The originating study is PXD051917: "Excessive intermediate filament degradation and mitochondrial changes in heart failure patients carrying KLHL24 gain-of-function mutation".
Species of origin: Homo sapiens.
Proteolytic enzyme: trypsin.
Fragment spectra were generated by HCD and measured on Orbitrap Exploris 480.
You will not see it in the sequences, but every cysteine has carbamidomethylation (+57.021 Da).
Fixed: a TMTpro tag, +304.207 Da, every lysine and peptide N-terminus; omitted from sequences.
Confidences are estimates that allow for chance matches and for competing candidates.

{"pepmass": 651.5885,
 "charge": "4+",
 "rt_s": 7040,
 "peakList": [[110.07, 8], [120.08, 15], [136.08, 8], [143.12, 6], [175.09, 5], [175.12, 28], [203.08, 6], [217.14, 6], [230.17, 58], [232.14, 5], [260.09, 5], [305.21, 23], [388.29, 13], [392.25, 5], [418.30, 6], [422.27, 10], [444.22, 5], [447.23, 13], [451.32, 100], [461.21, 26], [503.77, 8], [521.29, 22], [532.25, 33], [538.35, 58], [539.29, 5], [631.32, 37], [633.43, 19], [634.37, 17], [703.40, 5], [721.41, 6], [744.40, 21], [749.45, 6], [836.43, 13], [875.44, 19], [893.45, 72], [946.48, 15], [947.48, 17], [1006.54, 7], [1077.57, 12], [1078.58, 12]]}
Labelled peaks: y1 at 175.12, y2 at 232.14, y4 at 444.22, b1 at 418.30, b4 at 749.45, y9-H2O++ at 461.21, immonium F at 120.08, immonium Y at 136.08, tag ion at 305.21
Assignment: IPAYFVTVSDPAVPPGEDPDGR - 60%
Probably mixed in: SELSDGIAMLVAGNDR [z=3] - b2 at 521.29, y5 at 532.25, y6 at 631.32, b3 at 634.37, b4 at 721.41, y7 at 744.40, b5 at 836.43, y8 at 875.44, b6 at 893.45, y9 at 946.48, b7 at 1006.54, b8 at 1077.57